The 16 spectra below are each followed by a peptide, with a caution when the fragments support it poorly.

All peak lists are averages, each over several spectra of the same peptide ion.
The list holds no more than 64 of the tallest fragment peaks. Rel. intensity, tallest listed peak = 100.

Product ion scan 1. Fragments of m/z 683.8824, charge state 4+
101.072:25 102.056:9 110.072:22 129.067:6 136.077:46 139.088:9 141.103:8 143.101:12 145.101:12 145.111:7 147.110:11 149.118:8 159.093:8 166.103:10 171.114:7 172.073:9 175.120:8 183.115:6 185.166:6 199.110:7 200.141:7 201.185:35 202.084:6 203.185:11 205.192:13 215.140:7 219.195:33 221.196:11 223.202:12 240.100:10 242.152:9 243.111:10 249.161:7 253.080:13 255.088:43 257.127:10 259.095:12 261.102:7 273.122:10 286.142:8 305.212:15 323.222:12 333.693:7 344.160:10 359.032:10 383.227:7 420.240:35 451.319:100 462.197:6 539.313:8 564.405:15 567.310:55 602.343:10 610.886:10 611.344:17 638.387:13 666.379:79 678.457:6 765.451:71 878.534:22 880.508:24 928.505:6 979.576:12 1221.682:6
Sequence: (+304.21)-DFVVLTGNAYLQQVDSNIK(+304.21)
Confidence: 98%
Next best: none
Molecular formula: C109[13C]14H198N30[15N]2O37
Fragment annotation: 101.072 immonium Q | 136.077 immonium Y | 172.073 internal-GN | 202.084 internal-SN | 215.140 internal-LT | 242.152 internal-LQ | 243.111 internal-GNA | 257.127 internal-QQ | 273.122 internal-TGN | 305.212 whole tag | 344.160 internal-TGNA | 420.240 b1 | 451.319 y1 | 539.313 a2 | 564.405 y2 | 567.310 b2 | 638.387 a3 | 666.379 b3 | 678.457 y3 | 765.451 b4 | 878.534 b5 | 880.508 y5 | 979.576 b6 | 1221.682 b9

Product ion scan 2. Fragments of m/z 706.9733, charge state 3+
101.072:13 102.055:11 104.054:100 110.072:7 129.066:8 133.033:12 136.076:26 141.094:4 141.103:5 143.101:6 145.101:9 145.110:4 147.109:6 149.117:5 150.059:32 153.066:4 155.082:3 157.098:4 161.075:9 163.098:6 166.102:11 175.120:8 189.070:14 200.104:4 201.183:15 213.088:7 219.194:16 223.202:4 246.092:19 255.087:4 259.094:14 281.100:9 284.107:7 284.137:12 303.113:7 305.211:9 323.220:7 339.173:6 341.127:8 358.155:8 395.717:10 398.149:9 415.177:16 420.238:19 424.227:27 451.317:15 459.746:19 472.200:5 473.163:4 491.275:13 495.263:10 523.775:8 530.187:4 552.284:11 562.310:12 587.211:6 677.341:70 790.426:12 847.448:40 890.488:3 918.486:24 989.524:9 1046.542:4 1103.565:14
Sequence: (+304.21)-DAADLGAAGGMGGMGGMGGMM
Confidence: 99%
Next best: none
Molecular formula: C76[13C]7H139N24[15N]O29S5
Fragment annotation: 101.072 internal-GA-CO | 104.054 immonium M | 129.066 internal-GA | 150.059 y1 | 161.075 internal-GM-CO | 189.070 internal-GM | 200.104 internal-GAA | 246.092 internal-GGM | 281.100 y2 | 303.113 internal-GGMG | 305.211 whole tag | 420.238 b1 | 491.275 b2 | 562.310 b3 | 677.341 b4 | 790.426 b5 | 847.448 b6 | 890.488 a7 | 918.486 b7 | 989.524 b8 | 1046.542 b9 | 1103.565 b10

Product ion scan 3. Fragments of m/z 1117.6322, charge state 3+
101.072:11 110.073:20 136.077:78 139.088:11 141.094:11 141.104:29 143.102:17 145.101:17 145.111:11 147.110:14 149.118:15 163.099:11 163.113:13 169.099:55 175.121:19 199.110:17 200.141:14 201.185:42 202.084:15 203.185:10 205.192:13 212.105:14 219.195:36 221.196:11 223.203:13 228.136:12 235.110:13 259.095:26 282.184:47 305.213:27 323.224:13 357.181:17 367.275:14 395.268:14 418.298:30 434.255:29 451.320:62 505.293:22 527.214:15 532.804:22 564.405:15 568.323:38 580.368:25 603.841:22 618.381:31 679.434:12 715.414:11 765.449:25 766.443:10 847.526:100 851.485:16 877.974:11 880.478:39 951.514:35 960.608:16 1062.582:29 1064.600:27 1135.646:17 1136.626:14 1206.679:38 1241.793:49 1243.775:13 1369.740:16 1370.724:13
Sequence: (+304.21)-EALFNAIAAYASNIENLPALLPAVEK(+304.21)
Confidence: 90%
Next best: none
Molecular formula: C140[13C]14H248N36[15N]2O44
Fragment annotation: 136.077 immonium Y | 282.184 internal-LPA | 305.213 whole tag | 357.181 internal-NIE | 395.268 internal-LPAL | 434.255 b1 | 451.320 y1 | 505.293 b2 | 580.368 y2 | 618.381 b3 | 679.434 y3 | 765.449 b4 | 766.443 b4 iso1 | 847.526 y5 | 960.608 y6 | 1064.600 y17-H2O 2+ | 1135.646 y19-H2O 2+ | 1241.793 y9

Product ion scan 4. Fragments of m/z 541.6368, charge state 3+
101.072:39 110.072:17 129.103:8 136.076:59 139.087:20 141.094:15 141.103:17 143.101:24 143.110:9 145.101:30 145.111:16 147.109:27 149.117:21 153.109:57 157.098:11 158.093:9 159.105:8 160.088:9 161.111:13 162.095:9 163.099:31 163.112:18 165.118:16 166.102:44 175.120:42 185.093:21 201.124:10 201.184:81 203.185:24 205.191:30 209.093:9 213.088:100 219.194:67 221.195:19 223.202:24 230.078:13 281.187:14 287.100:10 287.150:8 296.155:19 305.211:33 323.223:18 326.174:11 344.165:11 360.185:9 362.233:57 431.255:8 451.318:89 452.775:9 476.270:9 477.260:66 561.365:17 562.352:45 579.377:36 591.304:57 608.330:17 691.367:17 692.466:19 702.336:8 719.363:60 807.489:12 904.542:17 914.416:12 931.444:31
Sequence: (+304.21)-GN(+0.98)NQPDIQK(+304.21)
Confidence: 90%
Next best: (+304.21)-GNN(+0.98)QPDIQK(+304.21) 5%
Molecular formula: C55[13C]14H115N19[15N]2O23
Fragment annotation (best match): 101.072 immonium Q | 305.211 whole tag | 326.174 internal-PDI | 362.233 b1 | 451.318 y1 | 452.775 y5 2+ | 477.260 b2 | 561.365 y2-H2O | 562.352 y2-NH3 | 579.377 y2 | 591.304 b3 | 691.367 a4 | 692.466 y3 | 702.336 b4-NH3 | 719.363 b4 | 807.489 y4 | 904.542 y5 | 914.416 b6-NH3 | 931.444 b6

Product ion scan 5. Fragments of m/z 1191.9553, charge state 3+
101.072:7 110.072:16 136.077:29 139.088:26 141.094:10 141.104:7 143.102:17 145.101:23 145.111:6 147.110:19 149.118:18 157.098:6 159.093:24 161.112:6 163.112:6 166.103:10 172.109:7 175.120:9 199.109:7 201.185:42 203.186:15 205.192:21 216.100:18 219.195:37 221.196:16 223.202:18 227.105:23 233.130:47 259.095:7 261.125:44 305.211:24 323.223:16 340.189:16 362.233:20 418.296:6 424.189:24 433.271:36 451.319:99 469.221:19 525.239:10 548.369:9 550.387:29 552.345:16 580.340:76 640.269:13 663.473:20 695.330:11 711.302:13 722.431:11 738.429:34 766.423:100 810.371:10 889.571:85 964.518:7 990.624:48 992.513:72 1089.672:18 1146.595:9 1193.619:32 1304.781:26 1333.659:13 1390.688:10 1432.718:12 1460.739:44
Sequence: (+304.21)-GAFWPEPGWGAPYYTN(+0.98)AVSQVTPELVK(+304.21)
Confidence: 99%
Next best: none
Molecular formula: C155[13C]14H245N37[15N]2O46
Fragment annotation: 101.072 immonium Q | 136.077 immonium Y | 159.093 immonium W | 199.109 internal-TP | 216.100 internal-SQ | 227.105 internal-PE | 233.130 internal-PY-CO | 261.125 internal-PY | 305.211 whole tag | 340.189 internal-PEL | 362.233 b1 | 424.189 internal-PYY | 433.271 b2 | 451.319 y1 | 469.221 internal-PGWGA | 525.239 internal-PYYT | 550.387 y2 | 552.345 a3 | 580.340 b3 | 640.269 internal-PYYTN(+0.98) | 663.473 y3 | 711.302 internal-PYYTN(+0.98)A | 738.429 a4 | 766.423 b4 | 889.571 y5 | 964.518 a6 | 990.624 y6 | 992.513 b6 | 1089.672 y7 | 1146.595 b8 | 1304.781 y9 | 1432.718 a11 | 1460.739 b11

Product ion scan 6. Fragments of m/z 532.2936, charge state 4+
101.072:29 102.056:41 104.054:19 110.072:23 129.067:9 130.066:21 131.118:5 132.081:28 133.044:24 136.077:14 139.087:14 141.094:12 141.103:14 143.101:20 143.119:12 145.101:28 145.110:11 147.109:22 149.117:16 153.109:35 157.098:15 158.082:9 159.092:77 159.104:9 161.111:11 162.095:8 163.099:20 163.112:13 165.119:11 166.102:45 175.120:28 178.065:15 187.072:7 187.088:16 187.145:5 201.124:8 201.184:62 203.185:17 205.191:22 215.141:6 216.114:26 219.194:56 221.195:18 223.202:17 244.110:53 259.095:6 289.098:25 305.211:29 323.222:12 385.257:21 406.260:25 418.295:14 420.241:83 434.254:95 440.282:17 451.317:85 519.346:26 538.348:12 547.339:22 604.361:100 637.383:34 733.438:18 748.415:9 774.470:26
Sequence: (+304.21)-ELGIGWIC(+57.02)QQGEK(+304.21)
Confidence: 99%
Next best: none
Molecular formula: C80[13C]14H152N24[15N]2O27S
Fragment annotation: 101.072 immonium Q | 102.056 immonium E | 133.044 immonium C(cam) | 159.092 immonium W | 305.211 whole tag | 406.260 a1 | 434.254 b1 | 451.317 y1 | 519.346 a2 | 547.339 b2 | 604.361 b3 | 637.383 y3 | 748.415 y4-NH3 | 774.470 b5

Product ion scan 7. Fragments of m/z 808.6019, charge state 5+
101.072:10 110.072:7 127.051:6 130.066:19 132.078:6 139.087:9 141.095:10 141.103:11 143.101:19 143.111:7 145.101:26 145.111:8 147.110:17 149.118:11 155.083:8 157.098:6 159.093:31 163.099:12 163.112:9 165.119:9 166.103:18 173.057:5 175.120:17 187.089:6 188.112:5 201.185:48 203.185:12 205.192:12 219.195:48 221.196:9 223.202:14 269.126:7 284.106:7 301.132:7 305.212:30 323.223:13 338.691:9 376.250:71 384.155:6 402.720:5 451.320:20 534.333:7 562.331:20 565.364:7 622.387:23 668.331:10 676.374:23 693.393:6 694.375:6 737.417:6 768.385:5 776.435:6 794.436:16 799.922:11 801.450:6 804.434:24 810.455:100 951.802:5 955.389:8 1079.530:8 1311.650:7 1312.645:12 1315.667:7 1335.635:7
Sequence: (+304.21)-AWNQPGNNGQDRDPWGSSK(+304.21)PGGNSEGN(+0.98)GNK(+304.21)
Confidence: 90%
Next best: none
Molecular formula: C149[13C]21H260N53[15N]3O58
Fragment annotation: 101.072 immonium Q | 159.093 immonium W | 269.126 internal-PGN | 305.212 whole tag | 376.250 b1 | 451.320 y1 | 534.333 a2 | 562.331 b2 | 565.364 y2 | 622.387 y3 | 668.331 y11 2+ | 676.374 b3 | 737.417 y4 | 776.435 a4 | 794.436 y5 | 804.434 b4 | 951.802 y22 3+ | 1335.635 y11

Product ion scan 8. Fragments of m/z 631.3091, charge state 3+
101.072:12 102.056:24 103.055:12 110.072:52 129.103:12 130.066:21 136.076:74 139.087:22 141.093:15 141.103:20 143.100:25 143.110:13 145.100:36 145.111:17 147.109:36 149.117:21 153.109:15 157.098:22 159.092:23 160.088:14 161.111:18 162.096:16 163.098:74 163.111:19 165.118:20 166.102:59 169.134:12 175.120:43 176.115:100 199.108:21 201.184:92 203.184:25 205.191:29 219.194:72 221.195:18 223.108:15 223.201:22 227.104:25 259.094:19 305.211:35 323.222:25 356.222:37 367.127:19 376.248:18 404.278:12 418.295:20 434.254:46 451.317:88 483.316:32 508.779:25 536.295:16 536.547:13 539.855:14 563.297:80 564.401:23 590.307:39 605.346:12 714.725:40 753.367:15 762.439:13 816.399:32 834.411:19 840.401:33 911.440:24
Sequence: (+304.21)-EEPSSFASYGTWAR
Confidence: 99%
Next best: none
Molecular formula: C78[13C]7H122N21[15N]O27
Fragment annotation: 102.056 immonium E | 136.076 immonium Y | 159.092 immonium W | 175.120 y1 | 305.211 whole tag | 434.254 b1 | 563.297 b2 | 590.307 y5 | 753.367 y6 | 816.399 b5-H2O | 834.411 b5 | 840.401 y7 | 911.440 y8

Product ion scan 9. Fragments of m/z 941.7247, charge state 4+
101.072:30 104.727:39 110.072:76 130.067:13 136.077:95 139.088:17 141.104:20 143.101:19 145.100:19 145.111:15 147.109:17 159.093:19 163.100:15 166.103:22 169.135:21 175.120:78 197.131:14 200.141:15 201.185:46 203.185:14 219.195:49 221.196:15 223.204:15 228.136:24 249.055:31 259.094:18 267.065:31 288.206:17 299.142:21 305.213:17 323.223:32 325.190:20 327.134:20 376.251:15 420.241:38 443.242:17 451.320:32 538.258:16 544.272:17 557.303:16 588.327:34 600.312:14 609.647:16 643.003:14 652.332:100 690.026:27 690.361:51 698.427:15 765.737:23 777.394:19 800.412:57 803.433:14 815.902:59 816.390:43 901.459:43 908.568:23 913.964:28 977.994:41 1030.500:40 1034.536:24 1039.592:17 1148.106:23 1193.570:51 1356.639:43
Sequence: (+304.21)-DHLNTLGGEHHDPVQLLNIYYETPDNWLR
Confidence: 99%
Next best: none
Molecular formula: C162[13C]7H251N46[15N]O51
Fragment annotation: 101.072 immonium Q | 110.072 immonium H | 136.077 immonium Y | 159.093 immonium W | 169.135 internal-PV-CO | 175.120 y1 | 197.131 internal-PV | 200.141 internal-LN-CO | 228.136 internal-LN | 288.206 y2 | 299.142 internal-YY-CO | 305.213 whole tag | 325.190 internal-PVQ | 327.134 internal-YY | 420.241 b1 | 443.242 b5 2+ | 544.272 b12 3+ | 557.303 b2 | 588.327 y4 | 609.647 b14 3+ | 652.332 b15 3+ | 690.026 b16 3+ | 690.361 b16 3+ iso1 | 765.737 b18 3+ | 800.412 y6 | 803.433 b19 3+ | 815.902 b12 2+ | 816.390 b12 2+ iso1 | 901.459 y7 | 913.964 b14 2+ | 977.994 b15 2+ | 1030.500 y8 | 1034.536 b16 2+ | 1148.106 b18 2+ | 1193.570 y9 | 1356.639 y10

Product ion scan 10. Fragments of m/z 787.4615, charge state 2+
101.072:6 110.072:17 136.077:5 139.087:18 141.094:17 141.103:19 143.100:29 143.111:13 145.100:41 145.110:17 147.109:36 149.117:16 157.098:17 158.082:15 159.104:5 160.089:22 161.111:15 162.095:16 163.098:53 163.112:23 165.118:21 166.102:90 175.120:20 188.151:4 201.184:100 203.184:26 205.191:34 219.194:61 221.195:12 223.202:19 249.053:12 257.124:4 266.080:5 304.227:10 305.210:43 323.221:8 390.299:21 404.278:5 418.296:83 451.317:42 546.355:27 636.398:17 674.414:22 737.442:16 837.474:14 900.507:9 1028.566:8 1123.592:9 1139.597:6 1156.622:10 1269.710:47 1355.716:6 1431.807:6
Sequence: (+304.21)-IQQYTGQK(+304.21)
Confidence: 99%
Next best: none
Molecular formula: C56[13C]14H116N18[15N]2O20
Fragment annotation: 101.072 immonium Q | 136.077 immonium Y | 305.210 whole tag | 390.299 a1 | 418.296 b1 | 451.317 y1 | 546.355 b2 | 636.398 y3 | 674.414 b3 | 737.442 y4 | 837.474 b4 | 900.507 y5 | 1028.566 y6 | 1123.592 b7 | 1139.597 y7-NH3 | 1156.622 y7

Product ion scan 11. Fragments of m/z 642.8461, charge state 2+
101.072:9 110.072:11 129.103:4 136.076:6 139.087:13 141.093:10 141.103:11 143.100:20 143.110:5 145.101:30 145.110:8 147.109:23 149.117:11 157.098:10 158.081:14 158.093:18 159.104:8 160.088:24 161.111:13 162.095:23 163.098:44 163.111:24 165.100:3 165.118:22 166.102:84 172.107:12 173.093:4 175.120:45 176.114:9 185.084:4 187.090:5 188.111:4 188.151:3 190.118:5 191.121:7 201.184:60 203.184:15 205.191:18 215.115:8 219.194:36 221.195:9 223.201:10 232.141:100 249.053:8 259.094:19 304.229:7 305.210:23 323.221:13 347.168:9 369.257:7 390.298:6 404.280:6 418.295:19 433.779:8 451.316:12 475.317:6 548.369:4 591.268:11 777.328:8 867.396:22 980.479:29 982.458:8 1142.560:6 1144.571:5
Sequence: (+304.21)-IGGSATFN(+0.98)GR
Confidence: 99%
Next best: none
Molecular formula: C48[13C]7H89N16[15N]O18
Fragment annotation: 158.093 y1-NH3 | 175.120 y1 | 215.115 y2-NH3 | 232.141 y2 | 305.210 whole tag | 347.168 y3 | 390.298 a1 | 418.295 b1 | 475.317 b2 | 867.396 y9

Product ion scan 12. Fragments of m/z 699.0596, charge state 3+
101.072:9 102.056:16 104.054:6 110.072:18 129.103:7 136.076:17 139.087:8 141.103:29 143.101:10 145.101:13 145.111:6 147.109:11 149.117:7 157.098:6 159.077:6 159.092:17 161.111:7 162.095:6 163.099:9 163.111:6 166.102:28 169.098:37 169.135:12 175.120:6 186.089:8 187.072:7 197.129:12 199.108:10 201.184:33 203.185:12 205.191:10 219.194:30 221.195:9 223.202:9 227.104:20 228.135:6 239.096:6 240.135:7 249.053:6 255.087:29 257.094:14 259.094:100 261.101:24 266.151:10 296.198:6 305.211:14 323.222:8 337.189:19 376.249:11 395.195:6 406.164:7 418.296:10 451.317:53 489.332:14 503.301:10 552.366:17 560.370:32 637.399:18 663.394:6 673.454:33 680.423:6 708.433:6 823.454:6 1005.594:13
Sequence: (+304.21)-ALALLNAN(+0.98)GEN(+0.98)AWK(+304.21)
Confidence: 70%
Next best: (+304.21)-ALALLN(+0.98)ANGEN(+0.98)AWK(+304.21) 15%; (+304.21)-ALALLN(+0.98)AN(+0.98)GENAWK(+304.21) 15%
Fragment annotation (best match): 102.056 immonium E | 159.092 immonium W | 305.211 whole tag | 376.249 b1 | 451.317 y1 | 489.332 b2 | 560.370 b3 | 637.399 y2 | 673.454 b4 | 708.433 y3 | 823.454 y4

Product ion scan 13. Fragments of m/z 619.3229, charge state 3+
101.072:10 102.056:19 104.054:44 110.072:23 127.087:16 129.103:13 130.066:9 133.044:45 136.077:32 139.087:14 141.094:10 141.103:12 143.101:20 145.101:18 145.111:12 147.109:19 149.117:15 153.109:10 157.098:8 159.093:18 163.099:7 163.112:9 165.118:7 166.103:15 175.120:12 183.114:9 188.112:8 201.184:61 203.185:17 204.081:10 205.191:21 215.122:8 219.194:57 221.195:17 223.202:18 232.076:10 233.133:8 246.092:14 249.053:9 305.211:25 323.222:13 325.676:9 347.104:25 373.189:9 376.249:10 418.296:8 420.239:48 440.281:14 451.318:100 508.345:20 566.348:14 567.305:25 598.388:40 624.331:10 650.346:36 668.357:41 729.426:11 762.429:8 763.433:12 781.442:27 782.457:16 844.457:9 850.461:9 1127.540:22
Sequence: (+304.21)-DFTLC(+57.02)ADMFK(+304.21)
Confidence: 99%
Next best: none
Molecular formula: C69[13C]14H130N18[15N]2O23S2
Fragment annotation: 104.054 immonium M | 133.044 immonium C(cam) | 305.211 whole tag | 347.104 internal-C(+57.02)AD | 420.239 b1 | 451.318 y1 | 567.305 b2 | 598.388 y2 | 650.346 b3-H2O | 668.357 b3 | 729.426 y3 | 763.433 b4-H2O | 781.442 b4 | 782.457 b4 iso1 | 844.457 y4 | 1127.540 b7

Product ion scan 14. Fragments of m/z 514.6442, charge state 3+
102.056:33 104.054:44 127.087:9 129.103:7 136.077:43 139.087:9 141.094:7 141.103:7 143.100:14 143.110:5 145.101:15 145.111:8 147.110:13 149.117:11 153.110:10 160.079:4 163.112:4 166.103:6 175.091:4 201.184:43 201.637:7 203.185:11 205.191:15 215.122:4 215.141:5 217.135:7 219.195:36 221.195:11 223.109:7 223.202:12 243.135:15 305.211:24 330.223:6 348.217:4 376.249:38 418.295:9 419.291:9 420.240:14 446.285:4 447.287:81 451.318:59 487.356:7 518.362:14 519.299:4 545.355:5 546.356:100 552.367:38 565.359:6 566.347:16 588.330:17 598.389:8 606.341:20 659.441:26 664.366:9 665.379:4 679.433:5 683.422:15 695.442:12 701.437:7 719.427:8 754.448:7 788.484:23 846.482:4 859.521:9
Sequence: (+304.21)-AAVIEAMTK(+304.21)
Confidence: 99%
Next best: none
Molecular formula: C54[13C]14H120N16[15N]2O19S
Fragment annotation: 102.056 immonium E | 104.054 immonium M | 215.141 internal-IE-CO | 243.135 internal-IE | 305.211 whole tag | 376.249 b1 | 419.291 a2 | 447.287 b2 | 451.318 y1 | 518.362 a3 | 546.356 b3 | 552.367 y2 | 659.441 b4 | 754.448 y4 | 788.484 b5 | 859.521 b6

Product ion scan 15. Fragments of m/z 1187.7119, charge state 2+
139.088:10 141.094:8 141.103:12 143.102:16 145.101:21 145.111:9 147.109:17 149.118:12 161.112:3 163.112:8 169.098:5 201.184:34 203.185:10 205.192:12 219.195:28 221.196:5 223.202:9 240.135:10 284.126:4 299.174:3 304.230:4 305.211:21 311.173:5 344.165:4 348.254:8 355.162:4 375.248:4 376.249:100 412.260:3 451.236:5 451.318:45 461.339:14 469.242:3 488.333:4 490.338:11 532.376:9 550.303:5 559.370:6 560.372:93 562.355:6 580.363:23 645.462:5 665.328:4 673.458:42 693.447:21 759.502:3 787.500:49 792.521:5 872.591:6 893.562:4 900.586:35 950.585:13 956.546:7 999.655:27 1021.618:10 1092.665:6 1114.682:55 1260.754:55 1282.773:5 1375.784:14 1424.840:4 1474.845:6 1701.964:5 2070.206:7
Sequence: (+304.21)-ALAINLVDPAAAGTVIEK(+304.21)
Confidence: 99%
Next best: none
Molecular formula: C93[13C]14H184N26[15N]2O31
Fragment annotation: 141.103 internal-PA-CO | 169.098 internal-PA | 240.135 internal-PAA | 284.126 internal-DPA | 299.174 internal-AIN | 305.211 whole tag | 311.173 internal-PAAA | 348.254 a1 | 355.162 internal-DPAA | 376.249 b1 | 412.260 internal-LAIN | 451.318 y1 | 461.339 a2 | 469.242 internal-PAAAGT | 532.376 a3 | 560.372 b3 | 562.355 y2-H2O | 580.363 y2 | 645.462 a4 | 673.458 b4 | 693.447 y3 | 759.502 a5 | 787.500 b5 | 792.521 y4 | 872.591 a6 | 893.562 y5 | 900.586 b6 | 950.585 y6 | 999.655 b7 | 1021.618 y7 | 1092.665 y8 | 1114.682 b8 | 1260.754 y10 | 1282.773 b10 | 1375.784 y11 | 1424.840 b12 | 1474.845 y12 | 1701.964 y14

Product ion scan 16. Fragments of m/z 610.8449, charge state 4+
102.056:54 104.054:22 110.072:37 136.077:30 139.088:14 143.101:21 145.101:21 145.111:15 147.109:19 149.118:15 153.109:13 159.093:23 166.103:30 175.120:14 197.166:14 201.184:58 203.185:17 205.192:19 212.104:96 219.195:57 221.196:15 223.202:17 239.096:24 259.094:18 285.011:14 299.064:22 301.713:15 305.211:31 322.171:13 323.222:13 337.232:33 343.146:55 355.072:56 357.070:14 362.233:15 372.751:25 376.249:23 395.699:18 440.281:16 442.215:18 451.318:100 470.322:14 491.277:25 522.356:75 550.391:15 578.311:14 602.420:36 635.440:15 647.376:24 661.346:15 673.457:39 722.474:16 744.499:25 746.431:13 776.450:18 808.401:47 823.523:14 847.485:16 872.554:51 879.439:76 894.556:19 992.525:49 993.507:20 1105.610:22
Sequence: (+304.21)-GESTEALLPNMVATSLAK(+304.21)
Confidence: 99%
Next best: none
Molecular formula: C92[13C]14H182N26[15N]2O34S
Fragment annotation: 102.056 immonium E | 104.054 immonium M | 305.211 whole tag | 343.146 internal-PNM | 362.233 b1 | 442.215 internal-PNMV | 451.318 y1 | 491.277 b2 | 522.356 y2 | 578.311 b3 | 635.440 y3 | 661.346 b4-H2O | 722.474 y4 | 808.401 b5 | 823.523 y5 | 879.439 b6 | 894.556 y6 | 992.525 b7 | 1105.610 b8

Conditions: The sample was sourced from Escherichia coli. Method used for fragmentation: HCD.